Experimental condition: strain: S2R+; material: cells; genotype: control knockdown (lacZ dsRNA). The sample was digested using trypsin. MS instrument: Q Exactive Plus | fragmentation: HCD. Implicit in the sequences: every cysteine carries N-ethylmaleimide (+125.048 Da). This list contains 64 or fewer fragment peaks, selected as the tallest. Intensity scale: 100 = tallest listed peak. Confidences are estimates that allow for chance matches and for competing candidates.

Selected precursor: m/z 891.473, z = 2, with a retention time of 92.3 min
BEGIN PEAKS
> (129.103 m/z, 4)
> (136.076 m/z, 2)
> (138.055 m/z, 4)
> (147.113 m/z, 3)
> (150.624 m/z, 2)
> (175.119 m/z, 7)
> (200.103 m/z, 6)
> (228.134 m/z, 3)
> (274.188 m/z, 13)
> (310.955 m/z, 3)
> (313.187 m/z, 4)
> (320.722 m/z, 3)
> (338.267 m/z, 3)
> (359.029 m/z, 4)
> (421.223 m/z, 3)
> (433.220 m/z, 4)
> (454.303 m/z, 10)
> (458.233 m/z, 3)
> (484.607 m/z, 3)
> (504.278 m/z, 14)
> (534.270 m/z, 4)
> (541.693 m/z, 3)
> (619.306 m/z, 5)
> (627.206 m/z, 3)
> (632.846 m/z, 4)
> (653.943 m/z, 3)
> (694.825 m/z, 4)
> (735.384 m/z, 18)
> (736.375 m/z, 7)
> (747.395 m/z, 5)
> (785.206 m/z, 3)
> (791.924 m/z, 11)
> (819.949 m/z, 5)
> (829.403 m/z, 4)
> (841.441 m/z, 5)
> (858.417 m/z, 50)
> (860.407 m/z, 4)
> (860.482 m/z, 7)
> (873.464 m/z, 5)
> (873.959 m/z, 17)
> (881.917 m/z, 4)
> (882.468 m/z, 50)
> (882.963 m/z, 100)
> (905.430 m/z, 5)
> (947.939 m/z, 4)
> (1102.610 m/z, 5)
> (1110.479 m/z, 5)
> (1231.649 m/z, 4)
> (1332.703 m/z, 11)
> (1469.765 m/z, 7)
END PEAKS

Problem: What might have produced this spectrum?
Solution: QAIHTELELKDTEVR
P(correct): 99%

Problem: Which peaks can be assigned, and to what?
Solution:
175.12: y1
200.10: b2
274.19: y2
313.19: b3
433.22: b4-NH3
504.28: y4
534.27: b5-NH3
619.31: y5
735.38: y12++
747.40: y6
791.92: y13++
860.48: y7
882.47: precursor-H2O++
882.96: precursor-NH3++
905.43: b8-NH3
1102.61: y9
1231.65: y10
1332.70: y11
1469.77: y12

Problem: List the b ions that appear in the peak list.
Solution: b2 and b3.

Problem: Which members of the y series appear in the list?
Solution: y1, y2, y4, y5, y6, y7, y9, y10, y11, y12 and y13.